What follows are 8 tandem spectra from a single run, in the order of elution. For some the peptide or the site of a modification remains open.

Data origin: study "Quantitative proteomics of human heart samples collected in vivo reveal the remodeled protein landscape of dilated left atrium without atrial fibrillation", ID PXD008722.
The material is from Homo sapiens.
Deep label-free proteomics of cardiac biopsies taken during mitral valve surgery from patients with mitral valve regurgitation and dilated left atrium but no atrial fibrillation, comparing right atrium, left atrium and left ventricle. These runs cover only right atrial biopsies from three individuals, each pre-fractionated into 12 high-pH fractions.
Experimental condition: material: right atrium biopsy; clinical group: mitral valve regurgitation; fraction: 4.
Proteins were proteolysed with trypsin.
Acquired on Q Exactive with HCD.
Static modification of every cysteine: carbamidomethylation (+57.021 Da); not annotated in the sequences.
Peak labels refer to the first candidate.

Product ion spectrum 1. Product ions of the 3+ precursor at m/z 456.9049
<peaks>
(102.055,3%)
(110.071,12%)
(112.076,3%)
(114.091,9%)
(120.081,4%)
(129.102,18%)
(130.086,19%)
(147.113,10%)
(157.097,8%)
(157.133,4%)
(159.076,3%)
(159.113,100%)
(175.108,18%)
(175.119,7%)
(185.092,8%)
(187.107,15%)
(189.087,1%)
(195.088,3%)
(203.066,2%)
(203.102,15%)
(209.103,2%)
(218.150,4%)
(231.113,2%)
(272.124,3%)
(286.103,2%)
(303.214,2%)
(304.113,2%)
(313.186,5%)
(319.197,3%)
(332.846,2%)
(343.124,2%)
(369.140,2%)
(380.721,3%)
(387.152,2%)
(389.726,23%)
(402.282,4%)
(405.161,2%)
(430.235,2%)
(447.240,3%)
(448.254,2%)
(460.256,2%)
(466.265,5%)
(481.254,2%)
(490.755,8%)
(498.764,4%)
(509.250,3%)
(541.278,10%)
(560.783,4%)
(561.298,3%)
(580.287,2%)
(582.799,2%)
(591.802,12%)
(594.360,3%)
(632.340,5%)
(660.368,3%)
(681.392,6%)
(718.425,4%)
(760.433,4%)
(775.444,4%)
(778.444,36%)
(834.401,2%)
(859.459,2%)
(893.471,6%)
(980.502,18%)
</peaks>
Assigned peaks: 147.113 (y1), 218.150 (y2), 319.197 (y3), 466.265 (y4), 594.360 (y5), 681.392 (y6), 778.444 (y7), 389.726 (y7++), 893.471 (y8), 447.240 (y8++), 980.502 (y9), 490.755 (y9++), 541.278 (y10++), 591.802 (y11++), 187.107 (b2), 129.102 (y1-H2O), 130.086 (y1-NH3), 448.254 (y4-H2O), 760.433 (y7-H2O), 380.721 (y7-H2O++), 582.799 (y11-H2O++), 159.113 (a2), 157.097 (PS-CO internal), 175.108 (TT-CO internal), 185.092 (PS internal), 189.087 (TS internal), 203.066 (SN[Deamidated] internal), 203.102 (TT internal), 286.103 (TSN[Deamidated]-H2O internal), 304.113 (TSN[Deamidated] internal), 313.186 (PSK internal), 387.152 (SN[Deamidated]PS internal), 405.161 (TTSN[Deamidated] internal), 460.256 (PSKF internal), 632.340 (PSKFTA internal), 120.081 (imm F)
Leading candidate: SVTTSN[Deamidated]PSKFTAK
Confidence: 0.99
Other contenders: none close
Chemical formula: C59H97N15O22; Monoisotopic mass: 1367.6933 Da; Measured neutral mass: 1367.693 Da

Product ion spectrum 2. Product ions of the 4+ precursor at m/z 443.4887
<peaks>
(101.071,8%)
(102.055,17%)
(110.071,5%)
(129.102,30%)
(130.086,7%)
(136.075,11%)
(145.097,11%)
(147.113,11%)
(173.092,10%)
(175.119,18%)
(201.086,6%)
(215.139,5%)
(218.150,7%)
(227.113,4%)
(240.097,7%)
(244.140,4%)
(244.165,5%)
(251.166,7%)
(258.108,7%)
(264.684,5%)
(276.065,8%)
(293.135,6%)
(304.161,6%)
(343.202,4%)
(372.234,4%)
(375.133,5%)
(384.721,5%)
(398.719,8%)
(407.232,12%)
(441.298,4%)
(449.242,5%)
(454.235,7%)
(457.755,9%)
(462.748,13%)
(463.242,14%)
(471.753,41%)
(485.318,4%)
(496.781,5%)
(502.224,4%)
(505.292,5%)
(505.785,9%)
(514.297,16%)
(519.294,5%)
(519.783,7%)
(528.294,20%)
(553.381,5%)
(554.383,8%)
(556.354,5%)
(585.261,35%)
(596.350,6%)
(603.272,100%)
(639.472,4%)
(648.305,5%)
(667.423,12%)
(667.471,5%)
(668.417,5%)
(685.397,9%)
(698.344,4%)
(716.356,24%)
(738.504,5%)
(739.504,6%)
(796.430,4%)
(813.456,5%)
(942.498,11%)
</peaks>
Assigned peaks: 175.119 (y1), 304.161 (y2), 603.272 (y5), 716.356 (y6), 244.140 (b2), 372.234 (b3), 485.318 (b4), 556.354 (b5), 685.397 (b6), 343.202 (b6++), 813.456 (b7), 407.232 (b7++), 942.498 (b8), 471.753 (b8++), 528.294 (b9++), 585.261 (y5-H2O), 293.135 (y5-H2O++), 698.344 (y6-H2O), 227.113 (b2-NH3), 796.430 (b7-NH3), 398.719 (b7-NH3++), 462.748 (b8-H2O++), 463.242 (b8-NH3++), 519.294 (b9-H2O++), 519.783 (b9-NH3++), 173.092 (AE-CO internal), 201.086 (AE internal), 240.097 (EQ-H2O internal), 258.108 (EQ internal), 101.071 (imm Q), 102.055 (imm E)
Leading candidate: SRKLAEQELIET[Dehydrated]SER
Confidence: 0.45
Other contenders: SRKLAEQELIETS[Dehydrated]ER, 0.25; SRKLAEQELIE[Dehydrated]TSER, 0.15
The site of the modification is ambiguous.
Measured neutral mass: 1769.926 Da

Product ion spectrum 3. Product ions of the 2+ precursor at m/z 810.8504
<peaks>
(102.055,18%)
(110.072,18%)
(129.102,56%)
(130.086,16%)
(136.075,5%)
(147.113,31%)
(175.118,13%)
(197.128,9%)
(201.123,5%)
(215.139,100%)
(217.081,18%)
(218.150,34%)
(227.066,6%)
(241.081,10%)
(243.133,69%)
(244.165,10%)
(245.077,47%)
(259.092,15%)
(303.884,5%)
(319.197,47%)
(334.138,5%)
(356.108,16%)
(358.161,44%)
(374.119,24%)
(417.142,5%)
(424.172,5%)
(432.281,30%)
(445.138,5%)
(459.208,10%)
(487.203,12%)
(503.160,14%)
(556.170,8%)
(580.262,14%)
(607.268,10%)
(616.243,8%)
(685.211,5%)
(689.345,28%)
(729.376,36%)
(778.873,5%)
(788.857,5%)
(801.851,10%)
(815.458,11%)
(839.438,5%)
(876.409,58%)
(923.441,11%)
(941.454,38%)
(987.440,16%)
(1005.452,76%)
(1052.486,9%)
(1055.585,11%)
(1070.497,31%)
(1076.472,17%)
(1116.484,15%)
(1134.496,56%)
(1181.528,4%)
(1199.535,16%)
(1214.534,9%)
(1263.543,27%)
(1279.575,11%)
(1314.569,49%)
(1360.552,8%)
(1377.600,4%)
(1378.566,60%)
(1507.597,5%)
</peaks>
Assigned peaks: 147.113 (y1), 218.150 (y2), 319.197 (y3), 432.281 (y4), 729.376 (y7), 876.409 (y8), 1005.452 (y9), 1134.496 (y10), 1263.543 (y11), 1378.566 (y12), 1507.597 (y13), 243.133 (b2), 358.161 (b3), 487.203 (b4), 616.243 (b5), 129.102 (y1-H2O), 130.086 (y1-NH3), 201.123 (y2-NH3), 941.454 (y9-CH4SO), 987.440 (y9-H2O), 1070.497 (y10-CH4SO), 1116.484 (y10-H2O), 1199.535 (y11-CH4SO), 1314.569 (y12-CH4SO), 1360.552 (y12-H2O), 215.139 (a2), 459.208 (a4), 801.851 (precursor-H2O++), 217.081 (ED-CO internal), 227.066 (ED-H2O internal), 241.081 (EE-H2O internal), 245.077 (ED internal), 259.092 (EE internal), 356.108 (EDE-H2O internal), 374.119 (EDE internal), 445.138 (EM[Oxidation]N[Ammonia-loss]A internal), 503.160 (EDEE internal), 102.055 (imm E)
Leading candidate: LEDEEEM[Oxidation]N[Ammonia-loss]AELTAK
Confidence: 0.70
Other contenders: none close
Measured neutral mass: 1619.686 Da

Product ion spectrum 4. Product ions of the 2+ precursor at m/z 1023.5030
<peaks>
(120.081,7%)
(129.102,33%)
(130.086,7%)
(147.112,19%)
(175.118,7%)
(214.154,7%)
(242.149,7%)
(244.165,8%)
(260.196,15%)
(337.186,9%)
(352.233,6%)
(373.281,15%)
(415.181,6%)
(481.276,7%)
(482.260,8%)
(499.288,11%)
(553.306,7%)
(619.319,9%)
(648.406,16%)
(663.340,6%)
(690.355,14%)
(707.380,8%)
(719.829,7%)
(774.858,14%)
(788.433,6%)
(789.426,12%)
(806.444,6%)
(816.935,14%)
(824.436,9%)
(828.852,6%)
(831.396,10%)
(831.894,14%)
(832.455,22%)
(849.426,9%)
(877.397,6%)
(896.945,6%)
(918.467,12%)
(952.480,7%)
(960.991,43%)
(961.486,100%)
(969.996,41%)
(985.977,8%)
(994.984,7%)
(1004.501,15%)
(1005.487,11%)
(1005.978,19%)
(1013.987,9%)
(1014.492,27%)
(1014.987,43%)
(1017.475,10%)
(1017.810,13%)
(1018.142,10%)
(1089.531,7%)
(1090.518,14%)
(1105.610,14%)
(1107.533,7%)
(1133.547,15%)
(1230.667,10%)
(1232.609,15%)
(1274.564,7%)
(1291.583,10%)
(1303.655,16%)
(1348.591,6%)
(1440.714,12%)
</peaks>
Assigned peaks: none made
Leading candidate: not identified
Measured neutral mass: 2044.991 Da

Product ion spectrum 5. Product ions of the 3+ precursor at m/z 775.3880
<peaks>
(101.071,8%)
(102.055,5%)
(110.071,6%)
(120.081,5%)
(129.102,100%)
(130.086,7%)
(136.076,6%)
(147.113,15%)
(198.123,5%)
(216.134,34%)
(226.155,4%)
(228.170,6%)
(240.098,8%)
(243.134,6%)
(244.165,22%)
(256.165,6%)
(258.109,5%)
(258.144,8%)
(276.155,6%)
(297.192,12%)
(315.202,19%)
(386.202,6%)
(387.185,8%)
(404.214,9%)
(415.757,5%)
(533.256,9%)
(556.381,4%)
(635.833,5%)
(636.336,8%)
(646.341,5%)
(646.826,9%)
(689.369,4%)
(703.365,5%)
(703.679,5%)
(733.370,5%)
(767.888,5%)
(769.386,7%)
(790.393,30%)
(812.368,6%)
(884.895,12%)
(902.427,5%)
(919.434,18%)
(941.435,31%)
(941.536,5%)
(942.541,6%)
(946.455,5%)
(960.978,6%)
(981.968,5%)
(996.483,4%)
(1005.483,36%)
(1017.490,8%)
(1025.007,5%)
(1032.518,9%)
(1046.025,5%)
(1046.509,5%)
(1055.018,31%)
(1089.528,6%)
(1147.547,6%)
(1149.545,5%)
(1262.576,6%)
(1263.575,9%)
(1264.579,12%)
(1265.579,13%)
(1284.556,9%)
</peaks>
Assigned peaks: 147.113 (y1), 276.155 (y2), 404.214 (y3), 533.256 (y4), 646.341 (y5), 733.370 (y6), 790.393 (y7), 919.434 (y8), 1032.518 (y9), 1284.556 (y11), 884.895 (y15++), 941.435 (y16++), 1005.483 (y17++), 1055.018 (y18++), 703.679 (y18+++), 216.134 (b2), 315.202 (b3), 556.381 (b5), 941.536 (b8), 646.826 (b11++), 703.365 (b12++), 767.888 (b13++), 960.978 (b17++), 1025.007 (b18++), 1089.528 (b19++), 129.102 (y1-H2O), 130.086 (y1-NH3), 258.144 (y2-H2O), 386.202 (y3-H2O), 387.185 (y3-NH3), 996.483 (y17-H2O++), 1046.509 (y18-NH3++), 198.123 (b2-H2O), 297.192 (b3-H2O), 769.386 (precursor-H2O+++), 228.170 (KV internal), 240.098 (EQ-H2O internal), 243.134 (LE internal), 258.109 (EQ internal), 101.071 (imm Q), 102.055 (imm E), 942.541 (b8 M+1)
Leading candidate: SKVKLEQQVDDLEGSLEQEK, carrying a sodium ion in place of a proton (+21.982 Da) at an undetermined site
Confidence: 0.90
Other contenders: none close
Measured neutral mass: 2323.142 Da

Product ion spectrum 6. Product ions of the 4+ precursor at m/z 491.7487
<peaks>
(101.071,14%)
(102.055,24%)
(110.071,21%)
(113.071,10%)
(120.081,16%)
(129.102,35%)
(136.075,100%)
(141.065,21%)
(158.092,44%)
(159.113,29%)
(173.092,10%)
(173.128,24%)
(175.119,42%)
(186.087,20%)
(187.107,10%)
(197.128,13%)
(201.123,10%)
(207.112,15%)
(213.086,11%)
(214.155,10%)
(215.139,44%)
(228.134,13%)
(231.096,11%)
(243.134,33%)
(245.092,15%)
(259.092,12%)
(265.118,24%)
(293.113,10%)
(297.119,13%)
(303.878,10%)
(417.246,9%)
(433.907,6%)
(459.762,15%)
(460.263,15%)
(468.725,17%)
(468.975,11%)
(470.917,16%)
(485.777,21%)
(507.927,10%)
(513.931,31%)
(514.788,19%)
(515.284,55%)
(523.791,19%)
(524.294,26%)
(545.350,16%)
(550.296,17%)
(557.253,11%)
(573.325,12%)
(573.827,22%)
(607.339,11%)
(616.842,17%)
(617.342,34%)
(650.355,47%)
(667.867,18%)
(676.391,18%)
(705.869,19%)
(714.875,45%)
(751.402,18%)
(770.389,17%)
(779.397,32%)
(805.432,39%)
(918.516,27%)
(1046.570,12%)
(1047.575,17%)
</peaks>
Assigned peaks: 175.119 (y1), 545.350 (y4), 676.391 (y5), 805.432 (y6), 918.516 (y7), 459.762 (y7++), 1046.570 (y8), 523.791 (y8++), 243.134 (b2), 158.092 (y1-NH3), 514.788 (y8-H2O++), 215.139 (a2), 101.071 (imm Q), 102.055 (imm E), 460.263 (y7++ M+1), 515.284 (y8-H2O++ M+1), 524.294 (y8++ M+1), 1047.575 (y8 M+1)
Leading candidate: LEEASGATSAQIEMNKKR selected as M+1
Confidence: 0.50
Other contenders: LEEASGATSAQ[Deamidated]IEMNKKR, 0.40
Deamidation and a 13C precursor both add about 1 Da.
Measured neutral mass: 1962.966 Da (M+1 peak)

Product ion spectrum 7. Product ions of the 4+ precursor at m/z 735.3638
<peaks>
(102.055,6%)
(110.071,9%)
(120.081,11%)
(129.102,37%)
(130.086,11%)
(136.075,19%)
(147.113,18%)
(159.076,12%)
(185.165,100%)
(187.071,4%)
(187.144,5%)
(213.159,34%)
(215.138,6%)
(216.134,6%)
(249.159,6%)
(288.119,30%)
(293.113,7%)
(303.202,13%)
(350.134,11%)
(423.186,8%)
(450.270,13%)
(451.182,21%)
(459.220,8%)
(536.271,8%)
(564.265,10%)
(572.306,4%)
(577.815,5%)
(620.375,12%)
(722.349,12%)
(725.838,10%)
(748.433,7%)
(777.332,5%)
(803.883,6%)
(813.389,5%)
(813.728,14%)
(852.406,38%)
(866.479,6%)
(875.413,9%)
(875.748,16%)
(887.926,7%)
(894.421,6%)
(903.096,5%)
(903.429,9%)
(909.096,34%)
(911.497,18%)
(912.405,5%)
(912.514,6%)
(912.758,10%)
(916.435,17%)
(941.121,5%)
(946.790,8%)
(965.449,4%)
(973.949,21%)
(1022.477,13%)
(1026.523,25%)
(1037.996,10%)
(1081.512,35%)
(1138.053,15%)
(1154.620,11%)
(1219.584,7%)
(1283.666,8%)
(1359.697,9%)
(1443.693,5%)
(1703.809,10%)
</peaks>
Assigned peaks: 147.113 (y1), 303.202 (y3), 450.270 (y4), 620.375 (y6), 748.433 (y7), 911.497 (y8), 1026.523 (y9), 1154.620 (y10), 577.815 (y10++), 1283.666 (y11), 1443.693 (y12), 722.349 (y12++), 803.883 (y13++), 1703.809 (y14), 852.406 (y14++), 887.926 (y15++), 916.435 (y16++), 973.949 (y17++), 1037.996 (y18++), 1081.512 (y19++), 1138.053 (y20++), 1219.584 (y21++), 813.389 (y21+++), 875.413 (y23+++), 909.096 (y24+++), 946.790 (y25+++), 213.159 (b2), 129.102 (y1-H2O), 130.086 (y1-NH3), 185.165 (a2), 159.076 (TG internal), 187.071 (GE internal), 187.144 (LT-CO internal), 215.138 (LT internal), 216.134 (SK internal), 288.119 (TGE internal), 293.113 (EY internal), 350.134 (GEY internal), 451.182 (TGEY internal), 102.055 (imm E), 120.081 (imm F), 136.075 (imm Y), 813.728 (y21+++ M+1), 875.748 (y23+++ M+1)
Leading candidate: VLTGEYISKDGAPYCEKDYQGLFGVK selected as M+1
Confidence: 0.99
Other contenders: none close
Chemical formula: C133H201N31O42S; Monoisotopic mass: 2936.4266 Da; Measured neutral mass: 2937.426 Da (M+1 peak)

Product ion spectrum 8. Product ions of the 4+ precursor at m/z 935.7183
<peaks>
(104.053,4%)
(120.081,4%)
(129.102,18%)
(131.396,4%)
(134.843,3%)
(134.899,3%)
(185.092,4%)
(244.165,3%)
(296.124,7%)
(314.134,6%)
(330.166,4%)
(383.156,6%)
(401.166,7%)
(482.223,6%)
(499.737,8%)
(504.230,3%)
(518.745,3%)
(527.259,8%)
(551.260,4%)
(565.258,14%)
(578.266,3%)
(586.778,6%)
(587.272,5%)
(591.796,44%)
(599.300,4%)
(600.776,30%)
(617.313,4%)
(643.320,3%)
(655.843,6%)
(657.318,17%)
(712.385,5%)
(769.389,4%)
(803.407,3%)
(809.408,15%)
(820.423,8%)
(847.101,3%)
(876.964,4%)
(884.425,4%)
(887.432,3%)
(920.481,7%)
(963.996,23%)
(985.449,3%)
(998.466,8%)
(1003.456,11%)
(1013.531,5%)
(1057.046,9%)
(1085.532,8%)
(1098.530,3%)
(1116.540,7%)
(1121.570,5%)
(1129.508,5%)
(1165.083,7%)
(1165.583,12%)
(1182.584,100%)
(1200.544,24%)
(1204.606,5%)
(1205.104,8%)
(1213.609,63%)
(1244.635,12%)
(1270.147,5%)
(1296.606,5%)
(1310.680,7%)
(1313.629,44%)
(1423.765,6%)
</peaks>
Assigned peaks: 887.432 (y9), 1085.532 (y11), 1182.584 (y12), 591.796 (y12++), 1310.680 (y13), 655.843 (y13++), 1423.765 (y14), 712.385 (y14++), 820.423 (y16++), 876.964 (y17++), 920.481 (y18++), 963.996 (y19++), 1013.531 (y20++), 1057.046 (y21++), 1121.570 (y22++), 1165.083 (y23++), 1213.609 (y24++), 809.408 (y24+++), 1270.147 (y25++), 847.101 (y25+++), 884.425 (b7), 998.466 (b8), 499.737 (b8++), 1129.508 (b9), 565.258 (b9++), 1200.544 (b10), 600.776 (b10++), 1313.629 (b11), 657.318 (b11++), 1204.606 (y24-H2O++), 1205.104 (y24-NH3++), 1296.606 (b11-NH3), 985.449 (b18-NH3++), 185.092 (PS internal), 296.124 (PSE-H2O internal), 314.134 (PSE internal), 330.166 (LTD internal), 401.166 (PSES internal), 104.053 (imm M), 120.081 (imm F), 1165.583 (y23++ M+1)
Leading candidate: KHNLFEDNMALPSESVSSLTDLKPPTGSNQASPAR selected as M+1
Confidence: 0.99
Other contenders: none close
Chemical formula: C159H256N46O56S; Monoisotopic mass: 3737.8319 Da; Measured neutral mass: 3738.844 Da (M+1 peak)